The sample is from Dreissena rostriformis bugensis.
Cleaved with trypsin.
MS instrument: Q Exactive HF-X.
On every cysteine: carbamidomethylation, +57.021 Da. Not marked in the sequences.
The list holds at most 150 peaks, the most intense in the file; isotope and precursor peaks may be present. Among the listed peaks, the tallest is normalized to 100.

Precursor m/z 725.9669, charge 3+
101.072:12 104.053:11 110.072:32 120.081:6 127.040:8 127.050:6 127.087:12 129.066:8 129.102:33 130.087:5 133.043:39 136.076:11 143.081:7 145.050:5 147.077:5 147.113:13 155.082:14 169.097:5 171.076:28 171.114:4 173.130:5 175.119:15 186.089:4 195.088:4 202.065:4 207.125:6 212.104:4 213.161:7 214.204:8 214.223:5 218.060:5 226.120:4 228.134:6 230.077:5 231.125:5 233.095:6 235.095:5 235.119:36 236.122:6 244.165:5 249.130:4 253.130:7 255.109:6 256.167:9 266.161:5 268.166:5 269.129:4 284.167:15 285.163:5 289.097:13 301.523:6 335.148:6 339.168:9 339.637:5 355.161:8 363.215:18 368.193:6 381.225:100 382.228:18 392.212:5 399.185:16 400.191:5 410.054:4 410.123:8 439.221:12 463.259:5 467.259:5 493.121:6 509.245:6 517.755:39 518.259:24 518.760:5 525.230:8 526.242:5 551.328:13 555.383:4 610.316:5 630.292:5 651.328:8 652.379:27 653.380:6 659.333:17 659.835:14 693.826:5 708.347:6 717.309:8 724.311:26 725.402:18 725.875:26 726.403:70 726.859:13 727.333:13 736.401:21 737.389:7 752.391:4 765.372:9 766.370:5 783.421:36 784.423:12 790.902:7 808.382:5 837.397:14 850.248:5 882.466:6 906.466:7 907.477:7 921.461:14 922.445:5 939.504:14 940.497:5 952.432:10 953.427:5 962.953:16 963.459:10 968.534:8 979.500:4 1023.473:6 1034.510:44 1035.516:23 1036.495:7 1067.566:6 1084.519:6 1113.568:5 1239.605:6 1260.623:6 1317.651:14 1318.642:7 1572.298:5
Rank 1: GACGCDNDSGDGAGVMTGIPHK 99%
Mods: only the fixed ones
Calculated monoisotopic mass: 2174.8779 Da
Explained intensity: 32%
Bonds covered: 12 of 21
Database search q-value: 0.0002
From protein: Glutamine amidotransferase type-2 domain-containing protein (DPMN_054007, A0A9D4CPW1)
Protein positions: 58-79
Order not shown by the fragments: G1-A2, G4-D8, G10-D11, G12-A13, G14-V15, G18-I19
Assignments: 381.225 = y(3), 133.043 = immonium C(cam), 783.421 = y(7), 129.102 = y(1)-H2O, 110.072 = immonium H, 652.379 = y(6), 382.228 = y(3) isotope, 363.215 = y(3)-H2O, 284.167 = y(2), 939.504 = y(9), 147.113 = y(1), 289.097 = b(3), 551.328 = y(5), 101.072 = a(2), 784.423 = y(7) isotope, 104.053 = immonium M, 129.066 = b(2), 228.134 = internal-AGV, 1239.605 = y(13), 1067.566 = y(11), 653.380 = y(6) isotope, 268.166 = internal-GIP, 392.212 = y(7)++, 266.161 = y(2)-H2O, 130.087 = y(1)-NH3, 850.248 = b(8), 230.077 = internal-GDG, 186.089 = internal-GAG